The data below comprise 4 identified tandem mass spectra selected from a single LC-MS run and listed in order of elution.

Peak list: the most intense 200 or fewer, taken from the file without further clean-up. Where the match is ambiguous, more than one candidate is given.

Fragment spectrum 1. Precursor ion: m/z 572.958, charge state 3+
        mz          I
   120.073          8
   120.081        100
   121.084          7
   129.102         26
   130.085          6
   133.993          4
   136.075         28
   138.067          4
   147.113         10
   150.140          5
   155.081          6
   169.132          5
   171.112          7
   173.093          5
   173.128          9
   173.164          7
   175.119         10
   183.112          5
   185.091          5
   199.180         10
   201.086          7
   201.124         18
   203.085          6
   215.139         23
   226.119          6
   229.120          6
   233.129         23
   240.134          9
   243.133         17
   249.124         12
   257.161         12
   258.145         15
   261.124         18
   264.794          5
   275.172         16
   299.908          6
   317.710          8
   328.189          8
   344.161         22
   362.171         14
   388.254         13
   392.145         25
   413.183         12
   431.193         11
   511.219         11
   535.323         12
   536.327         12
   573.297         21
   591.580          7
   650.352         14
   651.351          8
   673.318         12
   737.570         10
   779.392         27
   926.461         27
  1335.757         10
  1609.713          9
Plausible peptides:
* IEPYTSVFEDFIQK selected as M+1, 0.99
Molecular formula: C81H118N16O25 | Matched intensity: 64% | Bonds covered: 8 of 13 | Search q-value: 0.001 | Protein match: Electron transfer flavoprotein FAD-binding domain protein (etfA, B0MCR0) | Location: 143-156 | Order taken from the database: I1-E2, P3-V7
Fragment assignments: 120.081 = Imm-F, 121.084 = Imm-F M+1, 129.102 = y1-18, 130.085 = y1-17, 136.075 = Imm-Y, 147.113 = y1, 215.139 = a2, 233.129 = internal PY-28, 243.133 = b2, 257.161 = y2-18, 258.145 = y2-17, 261.124 = internal PY, 275.172 = y2, 344.161 = internal PYT-18, 362.171 = internal PYT, 388.254 = y3, 392.145 = internal FED, 535.323 = y4, 536.327 = y4 M+1, 650.352 = y5, 651.351 = y5 M+1, 673.318 = b6-18, 779.392 = y6, 926.461 = y7

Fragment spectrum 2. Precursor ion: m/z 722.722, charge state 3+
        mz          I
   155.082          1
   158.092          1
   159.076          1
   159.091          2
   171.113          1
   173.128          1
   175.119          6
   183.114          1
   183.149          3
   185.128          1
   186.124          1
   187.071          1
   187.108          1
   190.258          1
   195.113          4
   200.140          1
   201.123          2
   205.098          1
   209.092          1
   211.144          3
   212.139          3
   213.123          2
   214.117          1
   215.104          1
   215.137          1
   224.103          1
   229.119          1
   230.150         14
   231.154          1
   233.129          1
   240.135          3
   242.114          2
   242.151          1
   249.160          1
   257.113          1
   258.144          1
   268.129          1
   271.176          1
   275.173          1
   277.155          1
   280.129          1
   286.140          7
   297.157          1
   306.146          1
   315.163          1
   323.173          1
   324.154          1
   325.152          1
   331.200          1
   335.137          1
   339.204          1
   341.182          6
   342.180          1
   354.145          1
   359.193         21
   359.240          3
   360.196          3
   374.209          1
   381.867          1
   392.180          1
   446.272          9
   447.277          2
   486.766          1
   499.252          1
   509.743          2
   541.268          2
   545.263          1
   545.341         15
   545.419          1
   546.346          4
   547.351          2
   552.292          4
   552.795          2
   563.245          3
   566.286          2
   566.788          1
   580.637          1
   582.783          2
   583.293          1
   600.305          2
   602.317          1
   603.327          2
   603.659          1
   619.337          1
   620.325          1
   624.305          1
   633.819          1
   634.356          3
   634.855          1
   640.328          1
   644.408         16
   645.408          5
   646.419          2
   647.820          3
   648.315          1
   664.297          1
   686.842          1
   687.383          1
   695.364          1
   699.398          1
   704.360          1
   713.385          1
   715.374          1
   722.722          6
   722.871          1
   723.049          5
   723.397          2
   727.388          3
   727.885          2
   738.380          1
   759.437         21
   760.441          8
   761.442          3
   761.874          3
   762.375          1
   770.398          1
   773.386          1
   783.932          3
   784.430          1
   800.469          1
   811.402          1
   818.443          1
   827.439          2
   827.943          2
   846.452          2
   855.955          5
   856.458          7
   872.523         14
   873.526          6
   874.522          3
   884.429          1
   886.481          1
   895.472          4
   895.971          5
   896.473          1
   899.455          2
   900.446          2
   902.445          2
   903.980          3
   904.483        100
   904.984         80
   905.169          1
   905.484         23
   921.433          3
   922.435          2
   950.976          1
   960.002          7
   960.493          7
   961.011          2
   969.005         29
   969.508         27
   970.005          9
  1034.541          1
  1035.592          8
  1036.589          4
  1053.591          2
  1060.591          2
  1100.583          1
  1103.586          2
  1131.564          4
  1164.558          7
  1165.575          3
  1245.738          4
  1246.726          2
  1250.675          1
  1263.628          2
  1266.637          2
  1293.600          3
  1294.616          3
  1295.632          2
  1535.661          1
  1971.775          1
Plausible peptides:
* TKEPGSLGEPLYLDVVSALR, carrying a sodium ion in place of a proton (+21.982 Da) at an undetermined site, 0.90
Protein match: Pyruvate:ferredoxin oxidoreductase (nifJ, B0MBA7) | Location: 330-349
Fragment assignments: 155.082 = internal PG, 158.092 = y1-17, 159.076 = internal SA, 171.113 = internal LG, 173.128 = internal SL-28, 175.119 = y1, 183.114 = internal SL-18, 183.149 = internal PL-28, 185.128 = internal AL, 187.108 = internal VS, 201.123 = internal SL, 211.144 = internal PL, 212.139 = b2-18, 213.123 = b2-17, 215.104 = internal DV, 224.103 = internal PGS-18, 229.119 = internal LD, 230.150 = b2, 231.154 = b2 M+1, 240.135 = internal KE-18, 242.114 = internal PGS, 249.160 = internal LY-28, 258.144 = internal KE, 271.176 = y2-17, 277.155 = internal LY, 331.200 = a3, 341.182 = b3-18, 359.193 = b3, 359.240 = y3, 360.196 = b3 M+1, 374.209 = internal PLY, 392.180 = internal YLD, 446.272 = y4, 447.277 = y4 M+1, 509.743 = b10^2, 545.341 = y5, 546.346 = y5 M+1, 547.351 = y5 M+2, 563.245 = internal PGSLGE(+21.98), 566.286 = b11^2, 566.788 = b11^2 M+1, 600.305 = b6, 602.317 = internal PLYLD, 603.327 = y17^3, 603.659 = y17^3 M+1, 644.408 = y6, 645.408 = y6 M+1, 647.820 = b12^2, 695.364 = b7-18, 704.360 = b13^2, 713.385 = b7, 722.722 = parent^3, 727.388 = y13^2, 727.885 = y13^2 M+1, 759.437 = y7, 760.441 = y7 M+1, 761.442 = y7 M+2, 761.874 = b14^2, 762.375 = b14^2 M+1, 770.398 = b8, 783.932 = y14^2, 784.430 = y14^2 M+1, 811.402 = b15^2, 818.443 = y15-18^2, 827.439 = y15^2, 827.943 = y15^2 M+1, 855.955 = y16^2, 856.458 = y16^2 M+1, 872.523 = y8, 873.526 = y8 M+1, 874.522 = y8 M+2, 895.472 = y17-18^2, 895.971 = y17-17^2, 896.473 = y17-17^2 M+1, 904.483 = y17^2, 904.984 = y17^2 M+1, 905.484 = y17^2 M+2, 921.433 = b9, 922.435 = b9 M+1, 960.002 = y18-18^2, 969.005 = y18^2, 969.508 = y18^2 M+1, 970.005 = y18^2 M+2, 1035.592 = y9, 1036.589 = y9 M+1, 1131.564 = b11, 1266.637 = a12, 1294.616 = b12

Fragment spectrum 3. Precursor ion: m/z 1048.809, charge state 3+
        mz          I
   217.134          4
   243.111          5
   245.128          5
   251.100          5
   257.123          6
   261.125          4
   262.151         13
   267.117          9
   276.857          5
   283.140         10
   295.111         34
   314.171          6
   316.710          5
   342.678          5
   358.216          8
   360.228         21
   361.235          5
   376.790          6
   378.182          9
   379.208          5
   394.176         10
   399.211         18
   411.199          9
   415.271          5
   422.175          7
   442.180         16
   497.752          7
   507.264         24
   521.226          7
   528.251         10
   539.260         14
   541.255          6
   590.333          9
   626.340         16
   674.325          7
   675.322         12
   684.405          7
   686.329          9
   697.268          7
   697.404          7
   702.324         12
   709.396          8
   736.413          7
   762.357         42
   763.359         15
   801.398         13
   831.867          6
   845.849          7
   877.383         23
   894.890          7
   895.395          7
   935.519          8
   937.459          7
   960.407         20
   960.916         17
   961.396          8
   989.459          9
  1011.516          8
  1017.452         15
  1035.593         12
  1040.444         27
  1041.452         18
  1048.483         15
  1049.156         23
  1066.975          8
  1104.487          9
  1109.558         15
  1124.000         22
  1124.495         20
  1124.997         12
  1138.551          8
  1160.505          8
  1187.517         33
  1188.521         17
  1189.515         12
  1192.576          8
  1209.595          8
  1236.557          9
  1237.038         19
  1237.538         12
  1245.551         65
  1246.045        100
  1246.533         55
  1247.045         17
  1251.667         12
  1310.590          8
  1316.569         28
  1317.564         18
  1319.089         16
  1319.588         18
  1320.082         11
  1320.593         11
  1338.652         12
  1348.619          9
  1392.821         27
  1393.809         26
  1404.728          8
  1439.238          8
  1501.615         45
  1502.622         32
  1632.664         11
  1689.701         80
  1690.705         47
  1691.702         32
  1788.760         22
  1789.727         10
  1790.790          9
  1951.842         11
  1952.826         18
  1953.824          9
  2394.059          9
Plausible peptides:
* IVFM(+15.99)FPGQGAQYVGMGQEFYDSFEHSR selected as M+1, 0.99
Molecular formula: C143H199N35O42S2 | Matched intensity: 60% | Bonds covered: 18 of 26 | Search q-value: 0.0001 | Protein match: Malonyl CoA-acyl carrier protein transacylase (fabD, B0MI40) | Location: 15-41 | Order taken from the database: I1-F3, P6-Q8, G9-Q11, G16-Q17, S26-R27
Fragment assignments: 243.111 = internal GQG, 245.128 = y2-17, 257.123 = internal QGA, 262.151 = y2, 267.117 = internal FM(+15.99)-28, 283.140 = internal PGQ, 295.111 = internal FM(+15.99), 360.228 = b3, 361.235 = b3 M+1, 399.211 = y3, 411.199 = internal PGQGA, 442.180 = internal FM(+15.99)F, 507.264 = b4, 528.251 = y4, 539.260 = internal PGQGAQ, 590.333 = b5-64, 675.322 = y5, 762.357 = y6, 763.359 = y6 M+1, 877.383 = y7, 894.890 = y15^2, 895.395 = y15^2 M+1, 1040.444 = y8, 1041.452 = y8 M+1, 1066.975 = y18-18^2, 1104.487 = y19^2, 1187.517 = y9, 1188.521 = y9 M+1, 1189.515 = y9 M+2, 1192.576 = b11, 1236.557 = y22-18^2, 1237.038 = y22-17^2, 1237.538 = y22-17^2 M+1, 1245.551 = y22^2, 1246.045 = y22^2 M+1, 1316.569 = y10, 1317.564 = y10 M+1, 1319.089 = y23^2, 1319.588 = y23^2 M+1, 1320.082 = y23^2 M+2, 1320.593 = y23^2 M+3, 1501.615 = y12, 1502.622 = y12 M+1, 1632.664 = y13, 1689.701 = y14, 1690.705 = y14 M+1, 1691.702 = y14 M+2, 1788.760 = y15, 1951.842 = y16

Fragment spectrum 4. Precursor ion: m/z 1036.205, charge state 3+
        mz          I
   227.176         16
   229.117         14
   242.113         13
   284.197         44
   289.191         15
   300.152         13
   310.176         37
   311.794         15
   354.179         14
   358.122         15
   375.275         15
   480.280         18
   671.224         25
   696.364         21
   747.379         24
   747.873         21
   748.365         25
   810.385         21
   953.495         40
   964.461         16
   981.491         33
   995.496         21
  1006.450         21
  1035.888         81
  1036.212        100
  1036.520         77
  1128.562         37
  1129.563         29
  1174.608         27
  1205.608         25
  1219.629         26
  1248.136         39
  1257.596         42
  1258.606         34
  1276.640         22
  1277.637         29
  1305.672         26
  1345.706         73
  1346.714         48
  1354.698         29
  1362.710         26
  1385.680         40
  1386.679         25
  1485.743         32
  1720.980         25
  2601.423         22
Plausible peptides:
* LGVQDVFGHSGPAVELIKEFGLDSEGIYK selected as M+2, 0.90
Molecular formula: C142H218N34O44 | Matched intensity: 29% | Bonds covered: 9 of 28 | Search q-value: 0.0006 | Protein match: Transketolase, pyridine binding domain protein (ANACAC_01051, B0MBN0) | Location: 278-306 | Order taken from the database: L1-H9, S10-E15, G21-D23, S24-E25, G26-I27, Y28-K29
Fragment assignments: 242.113 = internal SGP, 310.176 = y2, 480.280 = y4, 696.364 = y6, 747.379 = b15^2, 953.495 = b9, 964.461 = y9-17, 981.491 = y9, 1128.562 = y10, 1129.563 = y10 M+1, 1257.596 = y11, 1258.606 = y11 M+1, 1385.680 = y12, 1386.679 = y12 M+1

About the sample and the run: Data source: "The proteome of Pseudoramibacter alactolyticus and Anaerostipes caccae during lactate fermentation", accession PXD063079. Organisms in this study: Anaerostipes caccae and Pseudoramibacter alactolyticus. Experimental condition: material: cells; time: mid-exponential phase. Digestion enzyme: trypsin. Data were collected with HCD fragmentation on Q Exactive.